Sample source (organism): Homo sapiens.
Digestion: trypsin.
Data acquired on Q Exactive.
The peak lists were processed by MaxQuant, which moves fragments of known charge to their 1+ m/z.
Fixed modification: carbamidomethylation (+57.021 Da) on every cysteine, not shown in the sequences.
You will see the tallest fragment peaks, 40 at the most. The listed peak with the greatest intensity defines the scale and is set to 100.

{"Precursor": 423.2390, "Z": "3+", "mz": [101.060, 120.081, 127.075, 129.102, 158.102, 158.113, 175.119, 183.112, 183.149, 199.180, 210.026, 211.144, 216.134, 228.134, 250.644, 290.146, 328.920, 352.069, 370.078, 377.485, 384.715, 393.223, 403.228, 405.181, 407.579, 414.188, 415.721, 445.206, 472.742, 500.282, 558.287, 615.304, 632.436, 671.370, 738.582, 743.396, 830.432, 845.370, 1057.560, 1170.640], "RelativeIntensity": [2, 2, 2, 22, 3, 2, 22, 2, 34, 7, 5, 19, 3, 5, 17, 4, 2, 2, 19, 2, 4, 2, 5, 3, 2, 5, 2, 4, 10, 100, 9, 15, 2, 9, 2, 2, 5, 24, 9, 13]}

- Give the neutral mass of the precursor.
  By the relation M = (m/z − 1.00728) × 3, M is 1266.695 Da.

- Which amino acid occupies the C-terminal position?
  R, that is, arginine.

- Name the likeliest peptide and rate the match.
  PLLNSKDPIDR
Reliability: 99%
Also possible: -

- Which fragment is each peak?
  175.119	y1
183.149	a2
211.144	b2
216.134	int. SK
228.134	int. LN
250.644	y4^2
290.146	y2
384.715	b7^2
403.228	y3
415.721	y7^2
445.206	int. NSKD
472.742	y8^2
500.282	y4
615.304	y5
743.396	y6
830.432	y7
1057.560	y9
1170.640	y10